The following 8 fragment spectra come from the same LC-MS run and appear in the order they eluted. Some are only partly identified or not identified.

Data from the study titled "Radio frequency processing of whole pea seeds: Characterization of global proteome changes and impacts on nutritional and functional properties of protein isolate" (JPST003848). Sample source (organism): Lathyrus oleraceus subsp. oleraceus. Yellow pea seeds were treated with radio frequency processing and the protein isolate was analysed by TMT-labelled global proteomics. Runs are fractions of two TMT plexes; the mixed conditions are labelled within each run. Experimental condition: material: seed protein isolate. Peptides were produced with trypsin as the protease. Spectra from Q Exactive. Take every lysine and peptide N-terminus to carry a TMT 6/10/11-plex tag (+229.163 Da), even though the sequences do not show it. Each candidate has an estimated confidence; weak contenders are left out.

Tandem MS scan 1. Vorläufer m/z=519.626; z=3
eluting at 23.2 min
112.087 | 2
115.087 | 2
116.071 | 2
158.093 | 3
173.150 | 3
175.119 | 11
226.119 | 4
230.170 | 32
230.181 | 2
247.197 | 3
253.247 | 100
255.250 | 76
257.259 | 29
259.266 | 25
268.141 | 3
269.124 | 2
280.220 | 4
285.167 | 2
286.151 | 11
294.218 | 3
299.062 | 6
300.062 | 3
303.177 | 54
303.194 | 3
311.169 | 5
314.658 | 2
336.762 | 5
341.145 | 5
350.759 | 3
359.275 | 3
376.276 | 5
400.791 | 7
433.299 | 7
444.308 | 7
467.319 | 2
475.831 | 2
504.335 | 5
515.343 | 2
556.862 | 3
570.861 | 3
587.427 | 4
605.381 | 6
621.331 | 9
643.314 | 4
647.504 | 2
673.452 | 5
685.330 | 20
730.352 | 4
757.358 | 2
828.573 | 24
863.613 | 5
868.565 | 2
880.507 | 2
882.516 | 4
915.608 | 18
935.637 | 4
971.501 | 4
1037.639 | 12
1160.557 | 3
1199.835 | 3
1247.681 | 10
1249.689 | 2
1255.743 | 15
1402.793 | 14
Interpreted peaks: 376.276 (y1); 433.299 (y2); 504.335 (y3); 605.381 (y4); 303.194 (y4 2+); 286.151 (b3 2+); 314.658 (b4 2+); 685.330 (b5); 621.331 (b5-CH4SO); 230.170 (cleaved tag)
What it could be:
- M(ox)HGGGPAVTAGK [85%]
Bond coverage: 7 of 11; Order not fixed by the main ion series: M1-G3, P6-V8

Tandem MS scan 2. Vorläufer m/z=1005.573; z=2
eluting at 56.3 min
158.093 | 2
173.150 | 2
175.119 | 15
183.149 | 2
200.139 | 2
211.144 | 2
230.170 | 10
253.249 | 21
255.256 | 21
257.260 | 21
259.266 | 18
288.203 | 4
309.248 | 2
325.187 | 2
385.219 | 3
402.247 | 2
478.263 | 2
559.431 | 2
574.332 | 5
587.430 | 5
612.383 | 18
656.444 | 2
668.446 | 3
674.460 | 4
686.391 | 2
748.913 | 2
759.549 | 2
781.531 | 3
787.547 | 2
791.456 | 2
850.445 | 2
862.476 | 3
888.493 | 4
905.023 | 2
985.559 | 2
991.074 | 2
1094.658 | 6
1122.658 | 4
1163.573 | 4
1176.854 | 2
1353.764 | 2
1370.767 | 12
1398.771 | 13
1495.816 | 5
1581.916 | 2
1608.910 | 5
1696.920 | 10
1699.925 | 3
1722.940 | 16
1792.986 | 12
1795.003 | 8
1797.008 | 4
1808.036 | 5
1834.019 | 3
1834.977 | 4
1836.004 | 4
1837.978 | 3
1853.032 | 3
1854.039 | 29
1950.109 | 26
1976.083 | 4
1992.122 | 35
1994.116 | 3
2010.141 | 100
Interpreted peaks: 175.119 (y1); 288.203 (y2); 402.247 (y3); 612.383 (y5); 888.493 (y7); 587.430 (b1); 674.460 (b2); 787.547 (b3); 1122.658 (b6); 1398.771 (b8); 1495.816 (b9); 1608.910 (b10); 1722.940 (b11); 158.093 (y1-NH3); 385.219 (y3-NH3); 656.444 (b2-H2O); 559.431 (a1); 759.549 (a3); 1094.658 (a6); 1370.767 (a8); 2010.141 (prec); 325.187 (int(PIN)); 230.170 (cleaved tag)
What it could be:
- KSLPSEFEPINLR, carrying a sodium ion in place of a proton (+21.982 Da) at an undetermined site [90%]

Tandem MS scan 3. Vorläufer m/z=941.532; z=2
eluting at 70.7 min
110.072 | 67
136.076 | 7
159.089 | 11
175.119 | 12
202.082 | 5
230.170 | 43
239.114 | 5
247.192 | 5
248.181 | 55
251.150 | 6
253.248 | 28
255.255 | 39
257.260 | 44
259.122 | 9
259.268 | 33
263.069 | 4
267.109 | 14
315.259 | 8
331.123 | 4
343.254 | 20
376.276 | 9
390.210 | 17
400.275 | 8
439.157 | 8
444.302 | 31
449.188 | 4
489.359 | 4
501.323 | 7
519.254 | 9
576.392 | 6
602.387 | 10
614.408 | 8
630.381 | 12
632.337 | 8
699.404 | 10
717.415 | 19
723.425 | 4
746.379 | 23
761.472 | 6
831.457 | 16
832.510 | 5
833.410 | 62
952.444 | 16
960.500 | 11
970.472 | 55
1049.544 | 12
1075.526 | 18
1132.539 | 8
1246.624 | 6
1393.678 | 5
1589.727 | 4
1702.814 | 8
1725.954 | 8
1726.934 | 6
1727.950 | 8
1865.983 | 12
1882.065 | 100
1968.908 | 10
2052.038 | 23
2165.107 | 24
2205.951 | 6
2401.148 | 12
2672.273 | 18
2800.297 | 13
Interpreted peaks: 376.276 (y1); 723.425 (y4); 1049.544 (y7); 400.275 (b2); 501.323 (b3); 614.408 (b4); 761.472 (b5); 832.510 (b6); 230.170 (cleaved tag)
What it could be:
- GLTIFAPNDEAFK isolated at M+1 [80%]

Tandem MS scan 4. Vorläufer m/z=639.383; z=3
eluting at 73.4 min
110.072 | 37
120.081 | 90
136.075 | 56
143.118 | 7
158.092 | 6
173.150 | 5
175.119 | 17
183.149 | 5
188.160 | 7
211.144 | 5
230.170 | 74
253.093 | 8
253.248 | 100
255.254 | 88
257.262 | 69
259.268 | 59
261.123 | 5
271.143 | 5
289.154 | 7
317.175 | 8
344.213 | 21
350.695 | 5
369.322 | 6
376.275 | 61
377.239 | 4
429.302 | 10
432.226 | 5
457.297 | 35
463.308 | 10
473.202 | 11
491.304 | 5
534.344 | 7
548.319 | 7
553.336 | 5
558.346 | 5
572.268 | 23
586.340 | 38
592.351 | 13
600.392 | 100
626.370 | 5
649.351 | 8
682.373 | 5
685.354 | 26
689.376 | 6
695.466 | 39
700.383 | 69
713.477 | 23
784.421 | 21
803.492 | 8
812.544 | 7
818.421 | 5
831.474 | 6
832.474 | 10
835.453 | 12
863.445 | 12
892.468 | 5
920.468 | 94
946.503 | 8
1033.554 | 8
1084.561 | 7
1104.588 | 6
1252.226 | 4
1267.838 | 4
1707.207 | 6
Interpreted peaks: 376.275 (y1); 600.392 (y3); 713.477 (y4); 812.544 (y5); 344.213 (b1); 457.297 (b2); 586.340 (b3); 700.383 (b4); 863.445 (b5); 920.468 (b6); 1033.554 (b7); 1104.588 (b8); 695.466 (y4-H2O); 682.373 (b4-H2O); 429.302 (a2); 558.346 (a3); 835.453 (a5); 892.468 (a6); 136.075 (immonium Y); 230.170 (cleaved tag)
What it could be:
- NIENYGLAVLE(-h2o)IK [90%]
Bond coverage: 11 of 12; Order not fixed by the main ion series: E11-I12

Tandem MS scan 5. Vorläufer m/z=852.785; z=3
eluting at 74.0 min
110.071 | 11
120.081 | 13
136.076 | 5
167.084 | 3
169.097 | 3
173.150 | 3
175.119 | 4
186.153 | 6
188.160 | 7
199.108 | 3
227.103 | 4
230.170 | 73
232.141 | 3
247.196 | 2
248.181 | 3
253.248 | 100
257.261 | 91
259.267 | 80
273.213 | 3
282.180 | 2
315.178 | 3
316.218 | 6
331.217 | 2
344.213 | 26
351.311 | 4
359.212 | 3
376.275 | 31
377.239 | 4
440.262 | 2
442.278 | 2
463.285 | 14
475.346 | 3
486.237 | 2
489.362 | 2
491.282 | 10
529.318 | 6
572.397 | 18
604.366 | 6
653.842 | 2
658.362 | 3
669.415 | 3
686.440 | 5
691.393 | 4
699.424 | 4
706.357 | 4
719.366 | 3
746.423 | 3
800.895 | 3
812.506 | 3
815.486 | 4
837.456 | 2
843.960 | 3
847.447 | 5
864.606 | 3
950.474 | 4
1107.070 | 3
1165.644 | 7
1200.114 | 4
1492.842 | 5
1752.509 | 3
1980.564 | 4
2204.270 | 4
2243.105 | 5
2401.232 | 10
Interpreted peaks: 376.275 (y1); 475.346 (y2); 572.397 (y3); 686.440 (y4); 837.456 (y5); 1165.644 (y8); 746.423 (y11 2+); 1107.070 (y18 2+); 344.213 (b1); 491.282 (b2); 604.366 (b3); 691.393 (b4); 950.474 (b7); 669.415 (y4-NH3); 316.218 (a1); 463.285 (a2); 120.081 (immonium F); 230.170 (cleaved tag)
What it could be:
- NFLSGSDDNVISQIENPVK plus a sodium ion in place of a proton (+21.982 Da), site not determined [90%]

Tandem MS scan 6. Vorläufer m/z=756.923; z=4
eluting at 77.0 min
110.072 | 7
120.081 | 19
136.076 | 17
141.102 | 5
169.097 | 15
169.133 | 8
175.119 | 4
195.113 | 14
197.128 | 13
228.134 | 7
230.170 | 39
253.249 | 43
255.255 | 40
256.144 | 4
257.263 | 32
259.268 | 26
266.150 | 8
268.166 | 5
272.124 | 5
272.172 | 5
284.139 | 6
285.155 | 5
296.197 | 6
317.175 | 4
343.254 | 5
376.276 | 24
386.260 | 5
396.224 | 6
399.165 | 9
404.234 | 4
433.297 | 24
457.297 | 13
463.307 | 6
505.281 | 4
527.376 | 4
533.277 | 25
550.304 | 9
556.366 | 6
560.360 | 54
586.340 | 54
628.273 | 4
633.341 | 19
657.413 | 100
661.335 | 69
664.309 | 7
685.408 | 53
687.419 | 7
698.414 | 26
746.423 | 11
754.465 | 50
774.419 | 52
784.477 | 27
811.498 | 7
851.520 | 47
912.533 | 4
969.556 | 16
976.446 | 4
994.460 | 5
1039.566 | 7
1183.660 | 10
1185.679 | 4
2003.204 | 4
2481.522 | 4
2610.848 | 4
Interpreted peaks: 376.276 (y1); 433.297 (y2); 698.414 (y4); 811.498 (y5); 457.297 (b2); 586.340 (b3); 685.408 (b4); 784.477 (b5); 912.533 (b6); 969.556 (b7); 1183.660 (b9); 657.413 (a4); 268.166 (int(PAV)); 272.124 (int(GVD)); 285.155 (int(VQG)); 396.224 (int(PAVQ)); 110.072 (immonium H); 136.076 (immonium Y); 230.170 (cleaved tag)
What it could be:
- NIEVVQGVDVYPAVQQMLIHQGK isolated at M+1 [70%]
- NIEVVQGVDVYPAVQ(deam)QMLIHQGK [15%]
- NIEVVQGVDVYPAVQQ(deam)MLIHQGK [10%]

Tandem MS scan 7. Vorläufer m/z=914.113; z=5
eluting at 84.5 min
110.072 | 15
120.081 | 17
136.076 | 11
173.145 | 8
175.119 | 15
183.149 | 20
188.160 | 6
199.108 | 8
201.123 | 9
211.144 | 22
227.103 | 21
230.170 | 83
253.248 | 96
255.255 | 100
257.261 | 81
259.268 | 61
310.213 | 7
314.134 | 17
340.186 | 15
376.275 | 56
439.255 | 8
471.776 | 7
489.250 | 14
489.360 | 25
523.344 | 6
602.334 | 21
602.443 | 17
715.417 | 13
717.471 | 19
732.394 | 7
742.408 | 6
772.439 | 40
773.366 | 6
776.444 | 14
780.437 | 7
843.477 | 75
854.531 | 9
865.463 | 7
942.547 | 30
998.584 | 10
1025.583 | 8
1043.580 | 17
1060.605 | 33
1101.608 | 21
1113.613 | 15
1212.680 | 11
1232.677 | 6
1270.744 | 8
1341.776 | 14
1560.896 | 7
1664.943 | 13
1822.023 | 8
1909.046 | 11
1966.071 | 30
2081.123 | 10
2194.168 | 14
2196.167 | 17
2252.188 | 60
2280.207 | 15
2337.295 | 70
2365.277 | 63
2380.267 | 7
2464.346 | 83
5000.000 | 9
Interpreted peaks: 376.275 (y1); 489.360 (y2); 602.443 (y3); 717.471 (y4); 2337.295 (b24); 120.081 (immonium F); 136.076 (immonium Y); 230.170 (cleaved tag)
What it could be:
- APGGAPANVAVGISRLGGSSAFIGKVGADEFGYMLADILK isolated at M+2 [60%]

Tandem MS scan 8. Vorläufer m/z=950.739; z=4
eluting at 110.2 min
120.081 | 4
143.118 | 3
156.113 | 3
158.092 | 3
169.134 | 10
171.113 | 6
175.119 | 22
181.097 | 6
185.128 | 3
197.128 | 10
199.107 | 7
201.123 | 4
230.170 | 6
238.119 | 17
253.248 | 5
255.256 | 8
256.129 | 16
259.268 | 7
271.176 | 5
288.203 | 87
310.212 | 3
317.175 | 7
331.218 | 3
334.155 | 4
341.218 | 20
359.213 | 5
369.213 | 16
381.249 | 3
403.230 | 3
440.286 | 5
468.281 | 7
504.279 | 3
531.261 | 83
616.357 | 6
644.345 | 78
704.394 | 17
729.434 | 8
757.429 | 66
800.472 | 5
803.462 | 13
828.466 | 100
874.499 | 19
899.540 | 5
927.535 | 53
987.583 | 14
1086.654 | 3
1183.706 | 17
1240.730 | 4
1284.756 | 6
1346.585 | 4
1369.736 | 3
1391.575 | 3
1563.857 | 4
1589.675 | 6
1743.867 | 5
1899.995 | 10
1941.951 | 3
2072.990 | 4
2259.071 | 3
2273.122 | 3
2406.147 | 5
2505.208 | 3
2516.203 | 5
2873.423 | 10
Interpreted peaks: 175.119 (y1); 288.203 (y2); 403.230 (y3); 504.279 (y4); 704.394 (y6); 803.462 (y7); 874.499 (y8); 987.583 (y9); 1086.654 (y10); 1183.706 (y11); 1284.756 (y12); 1941.951 (y17); 2072.990 (y18); 2259.071 (y19); 2406.147 (y20); 2505.208 (y21); 2873.423 (y25); 359.213 (b1); 531.261 (b3); 644.345 (b4); 757.429 (b5); 828.466 (b6); 927.535 (b7); 2273.122 (b18); 2516.203 (b20); 158.092 (y1-NH3); 271.176 (y2-NH3); 331.218 (a1); 729.434 (a5); 800.472 (a6); 899.540 (a7); 143.118 (int(AV-CO)); 169.134 (int(VP-CO)); 171.113 (int(AV)); 181.097 (int(PT-H2O)); 185.128 (int(IA)); 197.128 (int(VP)); 199.107 (int(PT)); 201.123 (int(SL)); 238.119 (int(PTG-H2O)); 256.129 (int(PTG)); 310.212 (int(PVI)); 334.155 (int(FW)); 369.213 (int(AVPT)); 381.249 (int(IAVP)); 468.281 (int(PTGIV)); 120.081 (immonium F); 230.170 (cleaved tag)
What it could be:
- EGDIIAVPTGIVFWMYNDQDTPVIAVSLTDIR plus a sodium ion in place of a proton (+21.982 Da), site not determined [90%]